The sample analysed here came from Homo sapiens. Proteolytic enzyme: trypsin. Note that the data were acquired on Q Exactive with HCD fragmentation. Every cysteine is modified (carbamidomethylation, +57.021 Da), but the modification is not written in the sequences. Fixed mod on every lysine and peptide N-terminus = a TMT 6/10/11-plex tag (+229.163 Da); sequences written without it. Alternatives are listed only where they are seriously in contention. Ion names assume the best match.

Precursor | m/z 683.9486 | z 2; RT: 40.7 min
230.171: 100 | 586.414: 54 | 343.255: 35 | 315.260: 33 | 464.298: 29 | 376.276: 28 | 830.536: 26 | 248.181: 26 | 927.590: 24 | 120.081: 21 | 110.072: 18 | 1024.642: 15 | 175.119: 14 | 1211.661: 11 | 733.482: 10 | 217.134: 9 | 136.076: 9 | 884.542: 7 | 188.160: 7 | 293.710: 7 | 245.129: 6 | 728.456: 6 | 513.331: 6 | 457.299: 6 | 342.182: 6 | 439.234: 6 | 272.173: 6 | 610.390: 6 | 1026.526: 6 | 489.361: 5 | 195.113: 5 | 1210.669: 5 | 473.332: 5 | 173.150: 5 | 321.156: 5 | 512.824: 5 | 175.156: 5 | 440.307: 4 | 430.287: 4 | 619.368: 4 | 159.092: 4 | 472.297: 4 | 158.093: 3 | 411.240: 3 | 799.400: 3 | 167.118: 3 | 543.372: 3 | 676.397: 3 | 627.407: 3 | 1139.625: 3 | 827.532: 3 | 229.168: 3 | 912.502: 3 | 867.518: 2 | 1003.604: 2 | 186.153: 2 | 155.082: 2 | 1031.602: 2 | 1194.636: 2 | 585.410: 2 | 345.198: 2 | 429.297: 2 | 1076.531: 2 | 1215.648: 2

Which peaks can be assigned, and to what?
376.276 y1, 489.361 y2, 586.414 y3, 733.482 y4, 830.536 y5, 927.590 y6, 464.298 y6++, 1024.642 y7, 512.824 y7++, 343.255 b1, 440.307 b2, 315.260 a1, 167.118 internal-PP-CO, 195.113 internal-PP, 217.134 internal-PF-CO, 245.129 internal-PF, 342.182 internal-PPF, 439.234 internal-PPPF, 120.081 imm(F), 230.171 whole tag

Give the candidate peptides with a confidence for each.
LPPPFPLK (confidence 0.99)
Probably co-isolated: LNLGTVGFYR, charge 2, m/z 684.90; its peaks: 175.119 y1, 457.299 b2, 627.407 b4, 728.456 b5, 884.542 b7, 912.502 y8